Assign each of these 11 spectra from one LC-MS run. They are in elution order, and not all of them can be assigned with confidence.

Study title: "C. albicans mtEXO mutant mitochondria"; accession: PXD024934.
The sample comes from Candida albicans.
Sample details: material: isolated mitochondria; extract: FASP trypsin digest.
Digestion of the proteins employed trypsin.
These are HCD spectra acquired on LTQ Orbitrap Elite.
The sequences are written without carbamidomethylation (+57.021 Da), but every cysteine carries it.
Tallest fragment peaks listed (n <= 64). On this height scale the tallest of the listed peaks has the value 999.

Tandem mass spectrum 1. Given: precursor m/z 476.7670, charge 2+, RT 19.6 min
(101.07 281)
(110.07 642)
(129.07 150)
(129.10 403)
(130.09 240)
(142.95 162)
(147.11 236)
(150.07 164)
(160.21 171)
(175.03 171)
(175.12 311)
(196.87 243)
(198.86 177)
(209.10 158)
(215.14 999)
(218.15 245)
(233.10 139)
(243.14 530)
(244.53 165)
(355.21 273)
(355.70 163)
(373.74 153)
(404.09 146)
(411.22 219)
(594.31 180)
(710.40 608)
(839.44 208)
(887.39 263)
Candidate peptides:
  LEVQQHAK (90%)
Calculated mass: 951.5138 Da | Bonds covered: 5 of 7 | Protein match: Large ribosomal subunit protein eL43 (RPL43A, A0A1D8PP14) | Protein positions: 29-36 | Order taken from the database: V3-Q5
Annotated peaks: {"a2+": 215.14, "H immonium": 110.07, "y6+": 710.40, "b2+": 243.14, "y1-H2O+": 129.10, "Q immonium": 101.07, "y3+": 355.21, "y2+": 218.15, "y1-NH3+": 130.09, "y1+": 147.11, "y7-H2O++": 411.22, "y7+": 839.44, "y6++": 355.70, "internal-HA": 209.10}

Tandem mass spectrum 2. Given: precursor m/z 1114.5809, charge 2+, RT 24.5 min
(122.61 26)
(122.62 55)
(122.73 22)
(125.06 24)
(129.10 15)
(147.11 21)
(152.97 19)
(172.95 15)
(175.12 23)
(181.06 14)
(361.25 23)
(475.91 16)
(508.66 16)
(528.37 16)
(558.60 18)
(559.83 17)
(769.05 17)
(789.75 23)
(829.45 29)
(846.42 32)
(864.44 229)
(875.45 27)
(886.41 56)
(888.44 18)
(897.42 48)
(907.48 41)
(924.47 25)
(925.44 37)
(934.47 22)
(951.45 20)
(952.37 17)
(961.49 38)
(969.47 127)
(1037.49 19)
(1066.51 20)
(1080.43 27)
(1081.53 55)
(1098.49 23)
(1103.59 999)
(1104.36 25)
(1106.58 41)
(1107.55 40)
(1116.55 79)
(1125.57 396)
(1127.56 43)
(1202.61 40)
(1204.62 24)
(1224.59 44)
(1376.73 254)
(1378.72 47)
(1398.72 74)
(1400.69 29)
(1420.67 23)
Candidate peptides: no confident match

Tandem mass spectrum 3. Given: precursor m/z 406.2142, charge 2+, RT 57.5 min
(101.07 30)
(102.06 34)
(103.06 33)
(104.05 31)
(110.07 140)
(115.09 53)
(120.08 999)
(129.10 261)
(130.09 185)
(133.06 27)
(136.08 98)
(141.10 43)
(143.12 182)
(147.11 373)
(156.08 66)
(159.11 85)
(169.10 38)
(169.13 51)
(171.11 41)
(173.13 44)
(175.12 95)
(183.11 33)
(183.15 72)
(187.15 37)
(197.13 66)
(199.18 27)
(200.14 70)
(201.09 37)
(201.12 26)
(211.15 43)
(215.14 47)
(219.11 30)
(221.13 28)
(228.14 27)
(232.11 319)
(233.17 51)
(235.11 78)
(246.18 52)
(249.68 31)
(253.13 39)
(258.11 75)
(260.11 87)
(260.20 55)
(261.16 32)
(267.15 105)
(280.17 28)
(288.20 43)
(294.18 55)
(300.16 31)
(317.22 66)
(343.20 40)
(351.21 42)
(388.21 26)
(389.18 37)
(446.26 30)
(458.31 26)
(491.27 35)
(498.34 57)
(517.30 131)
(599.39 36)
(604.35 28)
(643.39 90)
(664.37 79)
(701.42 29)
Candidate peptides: unassigned

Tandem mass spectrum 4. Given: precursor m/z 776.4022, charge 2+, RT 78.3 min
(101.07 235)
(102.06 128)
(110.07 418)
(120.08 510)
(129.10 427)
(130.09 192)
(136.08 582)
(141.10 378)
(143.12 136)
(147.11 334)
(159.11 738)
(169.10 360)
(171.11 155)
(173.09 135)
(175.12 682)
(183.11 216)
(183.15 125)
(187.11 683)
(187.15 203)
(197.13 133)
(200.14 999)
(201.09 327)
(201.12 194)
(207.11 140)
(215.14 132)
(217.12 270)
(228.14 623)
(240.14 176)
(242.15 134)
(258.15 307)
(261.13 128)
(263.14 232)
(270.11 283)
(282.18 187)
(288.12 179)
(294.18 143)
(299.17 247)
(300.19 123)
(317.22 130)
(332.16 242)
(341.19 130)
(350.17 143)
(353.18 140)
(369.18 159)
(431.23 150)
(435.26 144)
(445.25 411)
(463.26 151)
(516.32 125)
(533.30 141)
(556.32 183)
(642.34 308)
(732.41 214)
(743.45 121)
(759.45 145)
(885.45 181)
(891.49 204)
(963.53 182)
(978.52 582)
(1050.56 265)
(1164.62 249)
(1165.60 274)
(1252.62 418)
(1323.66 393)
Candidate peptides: not identified

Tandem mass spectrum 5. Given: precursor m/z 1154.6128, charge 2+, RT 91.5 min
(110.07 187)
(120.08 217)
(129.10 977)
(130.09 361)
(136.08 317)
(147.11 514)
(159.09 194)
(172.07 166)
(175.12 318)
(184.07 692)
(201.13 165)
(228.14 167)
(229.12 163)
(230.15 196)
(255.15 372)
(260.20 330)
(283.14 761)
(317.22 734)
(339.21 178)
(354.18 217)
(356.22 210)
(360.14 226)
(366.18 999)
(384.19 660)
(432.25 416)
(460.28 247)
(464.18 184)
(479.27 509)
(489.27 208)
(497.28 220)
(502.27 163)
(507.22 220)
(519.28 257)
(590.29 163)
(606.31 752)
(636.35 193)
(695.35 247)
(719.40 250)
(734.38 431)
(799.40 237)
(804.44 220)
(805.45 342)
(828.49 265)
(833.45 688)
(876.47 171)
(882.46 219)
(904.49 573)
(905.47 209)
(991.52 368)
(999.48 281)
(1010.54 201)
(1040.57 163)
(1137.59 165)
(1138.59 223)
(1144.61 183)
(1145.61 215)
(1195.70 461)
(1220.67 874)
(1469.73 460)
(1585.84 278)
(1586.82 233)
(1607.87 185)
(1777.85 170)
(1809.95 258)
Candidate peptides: unknown

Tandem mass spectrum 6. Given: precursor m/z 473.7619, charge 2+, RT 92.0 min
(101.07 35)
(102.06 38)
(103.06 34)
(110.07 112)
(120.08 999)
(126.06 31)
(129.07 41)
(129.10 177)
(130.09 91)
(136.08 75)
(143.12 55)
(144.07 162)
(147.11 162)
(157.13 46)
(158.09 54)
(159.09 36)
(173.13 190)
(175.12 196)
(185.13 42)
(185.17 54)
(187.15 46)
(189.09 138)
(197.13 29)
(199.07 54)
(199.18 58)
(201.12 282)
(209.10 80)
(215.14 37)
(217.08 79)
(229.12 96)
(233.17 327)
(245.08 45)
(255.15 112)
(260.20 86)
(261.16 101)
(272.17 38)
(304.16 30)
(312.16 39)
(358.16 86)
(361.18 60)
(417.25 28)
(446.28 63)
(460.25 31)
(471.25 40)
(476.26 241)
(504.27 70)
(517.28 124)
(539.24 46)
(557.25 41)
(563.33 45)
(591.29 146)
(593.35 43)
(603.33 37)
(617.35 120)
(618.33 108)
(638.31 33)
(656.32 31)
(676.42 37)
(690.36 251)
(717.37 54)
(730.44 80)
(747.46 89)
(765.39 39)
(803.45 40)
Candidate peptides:
  DTLLDEIK (90%)
Calculated mass: 945.5019 Da | Bonds covered: 5 of 7 | Protein match: Dck1p (DCK1, A0A1D8PH11) | Protein positions: 155-162 | Order taken from the database: D1-T2, D5-E6
Annotated peaks: {"y1-H2O+": 129.10, "y1+": 147.11, "a2+": 189.09, "y5+": 617.35, "y1-NH3+": 130.09, "y2+": 260.20, "y6+": 730.44, "b2+": 217.08, "y4+": 504.27, "b2-H2O+": 199.07, "b3-H2O+": 312.16, "E immonium": 102.06}

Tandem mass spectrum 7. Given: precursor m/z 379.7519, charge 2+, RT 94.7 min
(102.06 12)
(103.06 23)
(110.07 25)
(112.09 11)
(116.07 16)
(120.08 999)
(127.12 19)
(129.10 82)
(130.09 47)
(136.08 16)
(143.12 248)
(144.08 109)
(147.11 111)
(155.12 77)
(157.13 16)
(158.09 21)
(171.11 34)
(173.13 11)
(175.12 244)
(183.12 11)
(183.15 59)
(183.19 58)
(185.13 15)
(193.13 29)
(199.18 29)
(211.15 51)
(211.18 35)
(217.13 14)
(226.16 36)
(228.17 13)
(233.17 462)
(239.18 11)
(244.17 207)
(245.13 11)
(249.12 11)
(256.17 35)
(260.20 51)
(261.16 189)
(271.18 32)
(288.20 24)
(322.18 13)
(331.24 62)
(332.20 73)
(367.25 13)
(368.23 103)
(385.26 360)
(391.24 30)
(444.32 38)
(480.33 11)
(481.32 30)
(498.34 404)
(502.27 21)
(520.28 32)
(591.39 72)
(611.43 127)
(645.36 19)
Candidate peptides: unidentified

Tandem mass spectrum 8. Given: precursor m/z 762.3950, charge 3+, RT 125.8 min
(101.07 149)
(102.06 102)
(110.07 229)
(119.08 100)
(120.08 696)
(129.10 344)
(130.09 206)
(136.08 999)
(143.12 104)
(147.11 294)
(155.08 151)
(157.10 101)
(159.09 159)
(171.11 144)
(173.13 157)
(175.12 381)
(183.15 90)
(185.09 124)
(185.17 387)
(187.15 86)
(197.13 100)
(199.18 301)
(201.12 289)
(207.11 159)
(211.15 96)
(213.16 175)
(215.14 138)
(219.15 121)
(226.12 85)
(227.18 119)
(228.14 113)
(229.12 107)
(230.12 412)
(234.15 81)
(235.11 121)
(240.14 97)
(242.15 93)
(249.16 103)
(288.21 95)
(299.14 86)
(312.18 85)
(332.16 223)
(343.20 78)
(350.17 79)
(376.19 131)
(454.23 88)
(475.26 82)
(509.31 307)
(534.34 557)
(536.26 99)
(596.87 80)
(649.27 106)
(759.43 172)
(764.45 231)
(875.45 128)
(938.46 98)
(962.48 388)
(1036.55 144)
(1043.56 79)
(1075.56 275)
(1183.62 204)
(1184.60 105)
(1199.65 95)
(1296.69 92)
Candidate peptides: none found

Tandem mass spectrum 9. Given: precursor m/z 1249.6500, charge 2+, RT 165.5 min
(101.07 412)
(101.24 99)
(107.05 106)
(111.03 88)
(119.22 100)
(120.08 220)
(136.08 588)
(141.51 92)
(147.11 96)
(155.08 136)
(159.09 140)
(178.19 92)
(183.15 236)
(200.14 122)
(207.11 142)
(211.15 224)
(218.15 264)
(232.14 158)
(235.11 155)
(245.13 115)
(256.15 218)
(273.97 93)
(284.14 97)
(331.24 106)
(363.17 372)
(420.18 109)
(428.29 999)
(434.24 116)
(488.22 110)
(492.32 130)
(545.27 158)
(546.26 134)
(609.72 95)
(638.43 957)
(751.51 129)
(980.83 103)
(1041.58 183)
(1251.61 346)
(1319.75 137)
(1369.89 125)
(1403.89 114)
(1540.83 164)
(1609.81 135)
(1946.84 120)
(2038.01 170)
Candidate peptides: no peptide assigned

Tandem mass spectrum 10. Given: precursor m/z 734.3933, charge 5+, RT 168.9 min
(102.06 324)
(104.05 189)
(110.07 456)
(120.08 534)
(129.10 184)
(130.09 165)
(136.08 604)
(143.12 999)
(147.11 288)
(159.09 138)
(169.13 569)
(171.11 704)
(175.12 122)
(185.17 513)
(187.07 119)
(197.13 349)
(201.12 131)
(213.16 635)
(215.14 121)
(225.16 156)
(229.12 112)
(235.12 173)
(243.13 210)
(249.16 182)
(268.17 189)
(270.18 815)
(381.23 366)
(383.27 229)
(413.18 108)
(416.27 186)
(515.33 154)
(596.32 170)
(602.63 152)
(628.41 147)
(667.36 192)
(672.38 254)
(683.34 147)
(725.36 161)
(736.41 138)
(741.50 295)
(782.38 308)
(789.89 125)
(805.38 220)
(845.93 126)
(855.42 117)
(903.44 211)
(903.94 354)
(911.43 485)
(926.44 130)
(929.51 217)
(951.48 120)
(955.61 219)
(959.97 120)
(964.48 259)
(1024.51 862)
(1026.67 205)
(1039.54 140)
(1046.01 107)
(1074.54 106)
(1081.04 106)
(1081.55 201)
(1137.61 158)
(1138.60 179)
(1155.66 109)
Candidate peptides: no reliable match

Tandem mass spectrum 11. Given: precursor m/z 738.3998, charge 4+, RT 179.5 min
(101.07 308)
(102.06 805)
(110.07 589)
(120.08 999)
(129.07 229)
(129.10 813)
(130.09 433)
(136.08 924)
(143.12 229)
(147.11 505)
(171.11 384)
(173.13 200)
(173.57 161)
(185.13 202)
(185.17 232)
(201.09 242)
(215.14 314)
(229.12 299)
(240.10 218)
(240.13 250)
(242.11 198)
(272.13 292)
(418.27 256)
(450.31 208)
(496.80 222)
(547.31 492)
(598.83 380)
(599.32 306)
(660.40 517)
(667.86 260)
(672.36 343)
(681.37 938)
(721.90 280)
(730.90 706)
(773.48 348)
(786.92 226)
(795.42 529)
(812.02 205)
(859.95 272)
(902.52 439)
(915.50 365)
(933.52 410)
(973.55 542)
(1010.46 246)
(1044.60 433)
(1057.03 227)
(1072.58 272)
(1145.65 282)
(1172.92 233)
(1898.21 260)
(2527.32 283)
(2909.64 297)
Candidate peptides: none found